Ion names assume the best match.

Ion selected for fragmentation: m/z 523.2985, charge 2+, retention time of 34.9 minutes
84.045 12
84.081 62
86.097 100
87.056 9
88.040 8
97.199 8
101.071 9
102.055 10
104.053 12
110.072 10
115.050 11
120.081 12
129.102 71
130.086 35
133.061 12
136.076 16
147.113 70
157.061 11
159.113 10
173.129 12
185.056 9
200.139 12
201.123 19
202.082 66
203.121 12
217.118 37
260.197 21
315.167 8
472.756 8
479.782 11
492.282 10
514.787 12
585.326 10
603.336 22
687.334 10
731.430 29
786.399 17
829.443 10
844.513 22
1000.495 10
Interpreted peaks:
ion	m/z
y1 +K	147.113
y2 +L	260.197
y5 +DEV	603.336
y6 +K	731.430
y7 +L	844.513
y8 2+ +N	479.782
b2 +SN	202.082
b3 +L	315.167
b6 +KDE	687.334
b7 +V	786.399
y1-H2O	129.102
y1-NH3	130.086
y5-H2O	585.326
b2-NH3	185.056
parent-NH3 2+	514.787
imm(E-H2O)	84.045
imm(K-NH3)	84.081
imm(L/I)	86.097
imm(N)	87.056
imm(D)	88.040
imm(E)	102.055
Sequence: SNLKDEVLK
Confidence in the match: 0.99
Bonds covered: 7 of 8 | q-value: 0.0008

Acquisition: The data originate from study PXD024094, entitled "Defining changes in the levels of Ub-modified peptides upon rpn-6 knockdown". The sample was obtained from Caenorhabditis elegans. Sample details: material: whole worms; genotype: wild type; time: day 5 of adulthood; extract: diGly (K-ε-GG) peptide enrichment; treatment: vector RNAi (control). Digest: trypsin. Tandem mass spectra were obtained on Q Exactive HF by means of HCD fragmentation.